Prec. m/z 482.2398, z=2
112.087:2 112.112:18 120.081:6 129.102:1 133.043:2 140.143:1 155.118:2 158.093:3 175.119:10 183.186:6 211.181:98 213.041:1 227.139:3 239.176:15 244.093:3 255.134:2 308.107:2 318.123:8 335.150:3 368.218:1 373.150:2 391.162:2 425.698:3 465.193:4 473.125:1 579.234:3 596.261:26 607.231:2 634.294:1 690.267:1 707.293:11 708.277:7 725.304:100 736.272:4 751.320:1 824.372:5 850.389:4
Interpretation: (+26)-LVENFC(cam)R, probability 0.75
Observed mass: 962.465 Da
Peaks accounted for:
* 175.119 = y1
* 335.150 = y2
* 596.261 = y4
* 725.304 = y5
* 824.372 = y6
* 239.176 = b2
* 368.218 = b3
* 158.093 = y1-NH3
* 318.123 = y2-NH3
* 465.193 = y3-NH3
* 579.234 = y4-NH3
* 707.293 = y5-H2O
* 708.277 = y5-NH3
* 112.112 = a1
* 211.181 = a2
* 244.093 = internal EN
* 308.107 = internal FC(cam)
* 373.150 = internal ENF-H2O
* 391.162 = internal ENF
* 112.087 = imm(R-NH3)
* 120.081 = imm(F)
* 133.043 = imm(C(cam))

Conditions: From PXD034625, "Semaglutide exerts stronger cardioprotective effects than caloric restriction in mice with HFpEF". This sample is of Mus musculus origin. Sample details: material: blood plasma. The digestion used trypsin. Fragmentation was done with HCD.